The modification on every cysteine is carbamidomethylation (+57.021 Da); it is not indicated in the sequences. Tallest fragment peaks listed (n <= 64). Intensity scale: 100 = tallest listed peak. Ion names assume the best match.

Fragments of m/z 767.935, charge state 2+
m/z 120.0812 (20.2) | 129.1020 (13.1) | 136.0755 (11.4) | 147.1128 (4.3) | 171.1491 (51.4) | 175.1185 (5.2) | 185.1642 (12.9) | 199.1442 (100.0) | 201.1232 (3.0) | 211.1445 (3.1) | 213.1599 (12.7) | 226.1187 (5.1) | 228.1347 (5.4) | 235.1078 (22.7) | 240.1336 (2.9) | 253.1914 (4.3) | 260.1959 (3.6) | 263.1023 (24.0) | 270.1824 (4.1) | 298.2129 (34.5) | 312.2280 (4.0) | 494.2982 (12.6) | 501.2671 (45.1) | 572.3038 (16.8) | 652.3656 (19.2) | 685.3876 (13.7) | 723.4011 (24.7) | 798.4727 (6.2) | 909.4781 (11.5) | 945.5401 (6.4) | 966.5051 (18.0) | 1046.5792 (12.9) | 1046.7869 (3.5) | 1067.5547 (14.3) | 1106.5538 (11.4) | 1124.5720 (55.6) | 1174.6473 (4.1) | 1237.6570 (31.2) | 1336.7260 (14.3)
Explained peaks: 120.0812 -> F immonium, 129.1020 -> y1-H2O, 147.1128 -> y1, 171.1491 -> a2, 185.1642 -> internal VL-CO, 199.1442 -> b2, 213.1599 -> internal VL, 235.1078 -> internal SF, 260.1959 -> y2, 270.1824 -> internal VLG, 298.2129 -> b3, 312.2280 -> internal VVL, 494.2982 -> y4, 652.3656 -> y6, 723.4011 -> y7, 909.4781 -> y8, 966.5051 -> y9, 1067.5547 -> y10, 1106.5538 -> y11-H2O, 1124.5720 -> y11, 1237.6570 -> y12, 1336.7260 -> y13
Likeliest peptide: VVVLGTGWAGTSFLK [firm]
Modified residues: none; Molecular formula: C73H115N17O19; Theoretical neutral mass: 1533.8555 Da; Matched intensity: 74%; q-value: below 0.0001; Observed mass: 1533.855 Da

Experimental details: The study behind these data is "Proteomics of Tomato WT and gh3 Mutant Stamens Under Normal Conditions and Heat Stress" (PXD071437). Taxon: Solanum lycopersicum. The sample: strain: Micro-Tom; material: stamens from 10 mm floral buds. Digestion of the proteins employed trypsin. The data come from Q Exactive.